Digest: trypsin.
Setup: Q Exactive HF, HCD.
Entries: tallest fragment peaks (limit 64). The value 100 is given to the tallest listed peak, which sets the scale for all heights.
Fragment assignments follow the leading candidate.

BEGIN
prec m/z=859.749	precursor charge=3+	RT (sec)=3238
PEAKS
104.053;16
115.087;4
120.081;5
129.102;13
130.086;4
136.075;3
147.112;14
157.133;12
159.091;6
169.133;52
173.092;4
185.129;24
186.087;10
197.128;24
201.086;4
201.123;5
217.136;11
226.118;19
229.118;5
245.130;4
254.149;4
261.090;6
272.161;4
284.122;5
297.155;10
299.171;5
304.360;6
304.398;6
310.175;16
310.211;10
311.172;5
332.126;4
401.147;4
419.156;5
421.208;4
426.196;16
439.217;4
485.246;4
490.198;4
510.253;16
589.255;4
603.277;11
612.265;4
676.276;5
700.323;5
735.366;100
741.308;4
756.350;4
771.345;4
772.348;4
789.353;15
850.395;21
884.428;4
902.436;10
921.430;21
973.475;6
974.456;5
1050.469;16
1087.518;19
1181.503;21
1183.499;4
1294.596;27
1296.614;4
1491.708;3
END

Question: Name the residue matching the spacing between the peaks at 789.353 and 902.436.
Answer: The gap is 113.083, which matches leucine or isoleucine (L/I), residue mass 113.084.

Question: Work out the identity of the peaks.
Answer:
ion	m/z
y1	147.11
y2	310.18
y3	439.22
y4	510.25
y6	735.37
y7	850.40
y8	921.43
y9	1050.47
y10	1181.50
y11	1294.60
b2	185.13
b3	272.16
b6	603.28
b7	789.35
b8	902.44
b9	973.48
b10	1087.52
y1-H2O	129.10
y1-NH3	130.09
y3-H2O	421.21
b3-H2O	254.15
b7-H2O	771.35
b8-H2O	884.43
a2	157.13
internal PV-CO	169.13
internal EA-CO	173.09
internal AN	186.09
internal PV	197.13
internal EA	201.09
internal LM-CO	217.14
internal PQ	226.12
internal LM	245.13
internal ME	261.09
internal ADP	284.12
internal PQA	297.16
internal LAN	299.17
internal PVL	310.21
internal NPV	311.17
internal MEA	332.13
internal ASME	419.16
internal PQAE	426.20
internal WLAN	485.25
internal PQAEY	589.26
Imm-M	104.05
Imm-Y	136.08
Imm-W	159.09

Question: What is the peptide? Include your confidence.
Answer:
* IASMEAWLANPVLMEADPQAEYK (0.99)

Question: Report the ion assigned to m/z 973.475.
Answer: The m/z 973.475 peak is b9, meaning the first 9 residues (IASMEAWLA), charge 1+.

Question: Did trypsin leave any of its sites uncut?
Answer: No, none.

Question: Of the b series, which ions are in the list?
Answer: b2, b3, b6, b7, b8, b9 and b10.